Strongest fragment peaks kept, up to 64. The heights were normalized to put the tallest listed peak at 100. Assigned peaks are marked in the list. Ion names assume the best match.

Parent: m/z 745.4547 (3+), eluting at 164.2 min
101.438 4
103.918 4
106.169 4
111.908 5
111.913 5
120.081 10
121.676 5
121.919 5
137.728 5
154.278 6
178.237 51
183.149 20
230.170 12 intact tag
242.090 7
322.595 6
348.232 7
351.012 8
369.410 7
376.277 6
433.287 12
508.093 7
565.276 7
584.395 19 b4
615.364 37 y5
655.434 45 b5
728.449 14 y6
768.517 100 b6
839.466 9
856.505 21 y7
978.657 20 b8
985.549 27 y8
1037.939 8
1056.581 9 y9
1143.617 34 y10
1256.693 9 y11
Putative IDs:
* (+229.16)-LLGAALPLLSAEQLPLVMR: 99%
Modifications: a TMT 6/10/11-plex tag on the N-terminus | Calculated mass: 2233.3435 Da | Mass error: -0.5 ppm | Intensity explained: 62% | Bonds covered: 10 of 18 | Protein match: MYB binding protein 1a (MYBBP1A, A0ABI8AC58) | Protein positions: 311-329 | Protein's organism: Felis catus | Precursor neutral mass: 2233.342 Da | Residues whose order the peaks leave open: L1-A4, P7-L8, P15-R19

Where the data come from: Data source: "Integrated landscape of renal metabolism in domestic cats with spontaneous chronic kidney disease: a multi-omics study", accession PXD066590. The sample material stems from Felis catus. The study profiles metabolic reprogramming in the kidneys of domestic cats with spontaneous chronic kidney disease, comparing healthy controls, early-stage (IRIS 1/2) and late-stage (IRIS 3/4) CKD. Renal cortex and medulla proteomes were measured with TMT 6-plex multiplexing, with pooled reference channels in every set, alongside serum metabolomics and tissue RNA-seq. Recorded for this sample: material: kidney medulla. Proteins were cut into peptides with trypsin. MS/MS acquired on Orbitrap Fusion Lumos.